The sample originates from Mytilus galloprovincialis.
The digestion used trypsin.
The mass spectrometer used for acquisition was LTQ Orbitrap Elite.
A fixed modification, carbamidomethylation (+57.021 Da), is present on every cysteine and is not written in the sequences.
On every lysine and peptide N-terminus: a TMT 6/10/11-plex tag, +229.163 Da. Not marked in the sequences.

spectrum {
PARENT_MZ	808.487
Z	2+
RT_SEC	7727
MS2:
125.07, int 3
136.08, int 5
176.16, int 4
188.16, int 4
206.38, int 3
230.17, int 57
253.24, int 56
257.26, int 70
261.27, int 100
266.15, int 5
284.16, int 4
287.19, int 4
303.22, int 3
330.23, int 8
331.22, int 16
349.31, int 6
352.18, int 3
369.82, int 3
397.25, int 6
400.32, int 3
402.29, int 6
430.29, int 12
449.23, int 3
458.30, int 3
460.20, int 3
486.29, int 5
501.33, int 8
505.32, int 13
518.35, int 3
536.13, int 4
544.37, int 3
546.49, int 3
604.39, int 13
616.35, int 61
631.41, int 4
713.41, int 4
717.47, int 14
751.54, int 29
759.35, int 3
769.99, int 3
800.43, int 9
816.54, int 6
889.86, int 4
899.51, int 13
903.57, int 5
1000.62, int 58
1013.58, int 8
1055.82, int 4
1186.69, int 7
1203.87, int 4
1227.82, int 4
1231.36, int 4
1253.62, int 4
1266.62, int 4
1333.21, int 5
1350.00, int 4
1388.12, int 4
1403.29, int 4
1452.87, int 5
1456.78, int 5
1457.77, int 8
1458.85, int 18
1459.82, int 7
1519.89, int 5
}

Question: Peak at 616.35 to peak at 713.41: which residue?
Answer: The separation is 97.06, consistent with proline (P) at residue mass 97.05.

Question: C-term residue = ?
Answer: That is lysine (K).

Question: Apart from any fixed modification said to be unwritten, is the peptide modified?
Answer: No, none.

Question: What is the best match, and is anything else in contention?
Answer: {"TVADPSVLVEK": "99%"}

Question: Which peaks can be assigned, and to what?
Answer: 230.17 (tag ion); 266.15 (internal PSV-H2O); 284.16 (internal PSV); 303.22 (a(1)); 331.22 (b(1)); 397.25 (internal PSVL); 402.29 (a(2)); 430.29 (b(2)); 501.33 (b(3)); 505.32 (y(2)); 604.39 (y(3)); 616.35 (b(4)); 713.41 (b(5)); 717.47 (y(4)); 800.43 (b(6)); 816.54 (y(5)); 899.51 (b(7)); 903.57 (y(6)); 1000.62 (y(7)); 1186.69 (y(9))